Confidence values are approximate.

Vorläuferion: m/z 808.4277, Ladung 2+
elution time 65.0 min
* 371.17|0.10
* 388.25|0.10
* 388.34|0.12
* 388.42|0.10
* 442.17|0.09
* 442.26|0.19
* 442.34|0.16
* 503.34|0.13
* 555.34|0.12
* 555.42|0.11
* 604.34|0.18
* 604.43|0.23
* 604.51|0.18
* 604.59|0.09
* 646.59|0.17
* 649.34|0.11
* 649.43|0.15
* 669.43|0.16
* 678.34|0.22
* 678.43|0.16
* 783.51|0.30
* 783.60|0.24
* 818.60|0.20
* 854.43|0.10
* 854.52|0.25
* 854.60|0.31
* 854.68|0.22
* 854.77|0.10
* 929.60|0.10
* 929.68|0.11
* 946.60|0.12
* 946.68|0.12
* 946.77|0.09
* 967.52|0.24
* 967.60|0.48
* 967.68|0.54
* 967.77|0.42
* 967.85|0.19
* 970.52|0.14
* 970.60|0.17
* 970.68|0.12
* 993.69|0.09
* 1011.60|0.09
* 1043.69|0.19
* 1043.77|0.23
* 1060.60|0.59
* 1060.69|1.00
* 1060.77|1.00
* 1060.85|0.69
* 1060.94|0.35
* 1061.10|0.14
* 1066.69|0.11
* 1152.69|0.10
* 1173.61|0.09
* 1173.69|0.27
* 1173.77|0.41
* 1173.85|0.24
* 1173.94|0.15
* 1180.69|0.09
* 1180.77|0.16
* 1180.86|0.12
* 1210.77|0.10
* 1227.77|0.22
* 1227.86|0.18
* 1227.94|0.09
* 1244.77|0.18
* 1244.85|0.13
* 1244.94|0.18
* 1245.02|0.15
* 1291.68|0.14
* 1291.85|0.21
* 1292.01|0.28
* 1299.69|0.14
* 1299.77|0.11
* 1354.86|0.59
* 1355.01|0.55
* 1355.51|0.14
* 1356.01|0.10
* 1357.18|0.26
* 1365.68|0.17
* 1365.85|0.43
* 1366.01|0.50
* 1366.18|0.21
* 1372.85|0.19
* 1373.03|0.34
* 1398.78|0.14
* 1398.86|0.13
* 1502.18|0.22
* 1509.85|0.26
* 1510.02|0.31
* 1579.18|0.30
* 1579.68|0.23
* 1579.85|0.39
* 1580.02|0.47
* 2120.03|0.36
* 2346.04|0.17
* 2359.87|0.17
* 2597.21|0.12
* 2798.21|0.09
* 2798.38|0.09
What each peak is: 646.59 is y6 | 783.51 is y7 +H | 854.60 is y8 +A | 967.68 is y9 +L | 1066.69 is y10 +V | 1180.77 is y11 +N | 1366.01 is y13 +GQ | 649.43 is b6 | 970.60 is b9 +LAH | 1299.69 is b12 +SIE | 1398.78 is b13 +V | 1291.85 is y12-NH3 | 1152.69 is b11-H2O
Leading candidate: SYGQNVLAHSIEVAK (0.80)
Neutral mass: 1614.841 Da

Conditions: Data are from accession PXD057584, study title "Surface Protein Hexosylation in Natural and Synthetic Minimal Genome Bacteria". Organisms in this study: Mycoplasmoides genitalium G37 and Mycoplasma mycoides subsp. capri str. GM12. Recorded for this sample: strain: JCVI-Syn3A; material: membrane-enriched cell fraction; genotype: synthetic minimal genome; medium: SP4 medium with 3 mg/mL maltose; time: stationary phase; extract: trypsin/Lys-C digest, C18 cleanup. The digestion used trypsin. The mass spectrometer was LTQ Orbitrap Velos Pro. MS2 resolution: low (0.5 m/z tolerance).